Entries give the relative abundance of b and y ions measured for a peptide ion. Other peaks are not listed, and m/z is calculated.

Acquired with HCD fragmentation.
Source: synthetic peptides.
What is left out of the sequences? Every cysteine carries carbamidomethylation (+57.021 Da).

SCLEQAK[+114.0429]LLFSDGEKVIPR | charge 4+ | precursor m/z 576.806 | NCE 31
175.119 (6) y1+
248.070 (33) b2+
272.172 (10) y2+
306.713 (3) y5++
361.154 (7) b3+
385.256 (10) y3+
399.745 (13) y7++
420.903 (2) y11+++
457.259 (6) y8++
466.219 (4) b7++
484.324 (10) y4+
490.197 (7) b4+
500.775 (27) y9++
539.310 (14) y13+++
562.989 (6) y14+++
574.309 (100) y10++
605.676 (5) y15+++
612.419 (7) y5+
618.255 (4) b5+
630.851 (87) y11++
648.690 (14) y16+++
686.385 (31) y17+++
687.393 (79) y12++
689.292 (11) b6+
739.728 (4) y18+++
798.483 (7) y7+
808.462 (12) y13++
843.981 (11) y14++
908.010 (5) y15++
913.510 (4) y8+
931.430 (8) b7+
1000.542 (11) y9+
1044.514 (4) b8+
1147.611 (6) y10+
1260.695 (2) y11+

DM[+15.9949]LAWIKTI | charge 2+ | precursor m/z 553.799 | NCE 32
132.102 (17) y1+
233.150 (25) y2+
263.070 (100) b2+
361.245 (47) y3+
376.154 (37) b3+
447.191 (27) b4+
474.329 (13) y4+
633.270 (12) b5+
660.408 (20) y5+
731.445 (16) y6+
844.529 (16) y7+
975.497 (7) b8+

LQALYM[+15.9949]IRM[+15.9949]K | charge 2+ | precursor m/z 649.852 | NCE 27
147.113 (3) y1+
242.150 (100) b2+
294.148 (5) y2+
313.187 (77) b3+
426.271 (13) b4+
437.220 (4) y6++
450.249 (16) y3+
493.762 (7) y7++
529.280 (47) y8++
563.333 (11) y4+
576.799 (2) b9++
589.334 (5) b5+
593.310 (33) y9++
710.369 (19) y5+
736.370 (4) b6+
849.454 (2) b7+
873.432 (51) y6+
986.516 (29) y7+
1005.555 (4) b8+
1057.553 (84) y8+
1185.612 (2) y9+

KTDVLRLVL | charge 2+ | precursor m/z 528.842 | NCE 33
132.102 (4) y1+
230.150 (6) b2+
231.170 (2) y2+
345.177 (6) b3+
357.219 (3) b6++
413.761 (6) b7++
444.245 (2) b4+
463.295 (19) b8++
500.355 (5) y4+
613.440 (17) y5+
712.508 (27) y6+
826.515 (2) b7+
827.535 (69) y7+
928.583 (100) y8+

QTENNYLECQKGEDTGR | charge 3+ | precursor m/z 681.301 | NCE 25
230.114 (14) b2+
333.188 (19) y3+
381.691 (14) y7++
448.215 (5) y4+
525.735 (43) y9++
590.257 (71) y10++
634.279 (33) y6+
646.799 (100) y11++
728.330 (62) y12++
762.374 (5) y7+
785.352 (38) y13++
842.373 (33) y14++
906.894 (38) y15++
957.418 (14) y16++

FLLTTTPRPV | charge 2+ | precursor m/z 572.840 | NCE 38
215.139 (28) y2+
261.160 (65) b2+
374.244 (5) b3+
468.293 (42) y4+
569.341 (21) y5+
670.388 (65) y6+
771.436 (100) y7+
884.520 (94) y8+
997.604 (9) y9+

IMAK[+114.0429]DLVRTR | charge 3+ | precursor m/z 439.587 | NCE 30
175.119 (3) y1+
245.132 (3) b2+
276.167 (1) y2+
322.714 (9) y5++
380.227 (2) y6++
501.296 (7) y7++
536.815 (93) y8++
602.335 (100) y9++
644.420 (2) y5+
759.447 (1) y6+

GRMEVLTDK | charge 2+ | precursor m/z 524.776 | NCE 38
147.113 (88) y1+
214.130 (9) b2+
262.140 (48) y2+
345.170 (8) b3+
363.187 (31) y3+
394.210 (3) b7++
474.213 (77) b4+
476.271 (7) y4+
573.281 (100) b5+
575.340 (4) y5+
686.365 (58) b6+
704.383 (6) y6+
787.413 (15) b7+
835.423 (3) y7+
902.440 (47) b8+

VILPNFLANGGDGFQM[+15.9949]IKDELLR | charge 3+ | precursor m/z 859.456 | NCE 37
175.119 (24) y1+
213.160 (100) b2+
288.203 (9) y2+
326.244 (5) b3+
387.229 (2) y6++
401.287 (13) y3+
517.289 (3) y8++
530.330 (43) y4+
581.318 (2) y9++
645.357 (35) y5+
654.853 (2) y10++
683.363 (12) y11++
740.877 (3) y12++
769.388 (4) y13++
773.452 (38) y6+
797.898 (11) y14++
854.920 (11) y15++
886.536 (20) y7+
890.438 (13) y16++
946.980 (5) y17++
1020.515 (2) y18++
1033.571 (6) y8+
1077.536 (2) y19++
1126.062 (1) y20++
1161.630 (5) y9+
1365.719 (6) y11+
1480.746 (1) y12+
1594.789 (3) y14+
1708.832 (2) y15+
1779.869 (3) y16+

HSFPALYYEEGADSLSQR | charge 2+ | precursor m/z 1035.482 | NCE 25
225.098 (60) b2+
372.167 (74) b3+
390.210 (4) y3+
540.257 (14) b5+
590.326 (34) y5+
653.341 (27) b6+
705.353 (5) y6+
816.404 (25) b7+
833.411 (25) y8+
849.902 (35) y15++
923.436 (100) y16++
962.454 (13) y9+
966.952 (12) y17++
979.467 (13) b8+
1091.496 (30) y10+
1108.510 (8) b9+
1237.552 (17) b10+
1254.560 (46) y11+
1417.623 (51) y12+
1480.638 (25) b13+
1530.707 (14) y13+
1698.797 (81) y15+
1845.865 (16) y16+

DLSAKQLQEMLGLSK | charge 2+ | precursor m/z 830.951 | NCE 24
234.145 (33) y2+
404.250 (33) y4+
637.860 (33) y11++
716.895 (67) y13++
773.437 (100) y14++
1018.560 (33) y9+
1146.619 (67) y10+